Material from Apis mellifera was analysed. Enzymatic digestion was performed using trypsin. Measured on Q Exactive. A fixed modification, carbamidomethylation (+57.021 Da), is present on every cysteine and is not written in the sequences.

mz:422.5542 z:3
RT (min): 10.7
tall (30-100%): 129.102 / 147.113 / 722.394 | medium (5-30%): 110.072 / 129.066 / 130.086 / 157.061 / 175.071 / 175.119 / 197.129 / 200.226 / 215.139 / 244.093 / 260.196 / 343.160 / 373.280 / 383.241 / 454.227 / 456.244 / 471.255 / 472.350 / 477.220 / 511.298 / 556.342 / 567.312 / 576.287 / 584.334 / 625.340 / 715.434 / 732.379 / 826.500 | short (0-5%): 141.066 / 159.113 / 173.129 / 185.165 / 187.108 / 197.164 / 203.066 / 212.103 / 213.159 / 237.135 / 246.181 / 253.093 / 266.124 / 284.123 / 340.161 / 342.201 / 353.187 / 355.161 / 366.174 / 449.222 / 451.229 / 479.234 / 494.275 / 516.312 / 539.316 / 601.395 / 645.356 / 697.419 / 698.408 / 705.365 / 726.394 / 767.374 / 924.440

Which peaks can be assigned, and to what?
y1 +K	147.113
y2 +V	246.181
y3 +H	383.241
y4 +Q	511.298
y5 +N	625.340
y6 +P	722.394
b3 +ELV	342.201
y1-H2O	129.102
y1-NH3	130.086
y4-NH3	494.275
y6-NH3	705.365
y6-NH3²⁺	353.187
a2	215.139
internal VS-CO	159.113
internal SD-CO	175.071
internal LV-CO	185.165
internal VS	187.108
internal SD	203.066
internal PN	212.103
internal LV	213.159
internal HV	237.135
internal QH	266.124
internal PNQ	340.161
internal PNQH	477.220
internal NQHV	479.234
internal PNQHV	576.287
imm. H	110.072

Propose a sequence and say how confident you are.
* ELVSDPNQHVK (confidence 99%)